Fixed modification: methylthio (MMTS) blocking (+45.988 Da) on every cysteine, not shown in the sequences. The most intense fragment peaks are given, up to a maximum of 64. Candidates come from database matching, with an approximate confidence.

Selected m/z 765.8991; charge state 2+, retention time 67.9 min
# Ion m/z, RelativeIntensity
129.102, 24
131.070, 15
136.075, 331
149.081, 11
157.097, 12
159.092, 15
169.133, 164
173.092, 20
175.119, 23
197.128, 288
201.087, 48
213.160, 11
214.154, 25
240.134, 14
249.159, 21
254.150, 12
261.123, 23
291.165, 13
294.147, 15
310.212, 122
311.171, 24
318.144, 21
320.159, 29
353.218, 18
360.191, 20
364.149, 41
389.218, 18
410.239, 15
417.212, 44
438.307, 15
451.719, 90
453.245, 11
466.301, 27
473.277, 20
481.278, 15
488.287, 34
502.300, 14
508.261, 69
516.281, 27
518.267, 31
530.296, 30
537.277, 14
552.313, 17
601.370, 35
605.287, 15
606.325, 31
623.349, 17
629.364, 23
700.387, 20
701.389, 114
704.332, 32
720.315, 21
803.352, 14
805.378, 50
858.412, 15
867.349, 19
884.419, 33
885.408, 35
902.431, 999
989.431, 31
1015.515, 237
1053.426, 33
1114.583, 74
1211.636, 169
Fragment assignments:
175.119	y1
518.267	y5
704.332	y7
805.378	y8
902.431	y9
451.719	y9(2+)
1015.515	y10
508.261	y10(2+)
1114.583	y11
1211.636	y12
606.325	y12(2+)
157.097	b2
320.159	b3
417.212	b4
516.281	b5
629.364	b6
884.419	y9-H2O
885.408	y9-NH3
129.102	a2
389.218	a4
488.287	a5
601.370	a6
169.133	int(PV-CO)
173.092	int(AT)
197.128	int(PV)
213.160	int(VL)
261.123	int(YP)
310.212	int(PVL)
318.144	int(GYP)
360.191	int(YPV)
473.277	int(YPVL)
136.075	imm. Y
Possible sequences:
* VGYPVLPTGENGATR, probability 99%
Mods: none
Elemental formula: C67H107N19O22
Monoisotopic mass: 1529.7838 Da
Intensity explained: 81%
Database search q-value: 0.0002
Protein match: dynamin GTPase (AXG93_1838s1110, A0A176WGT2)
Taxon: Marchantia polymorpha

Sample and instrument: Organism: Marchantia polymorpha. Proteins were subjected to digestion with trypsin. Instrument: Orbitrap Exploris 480; fragmentation: HCD.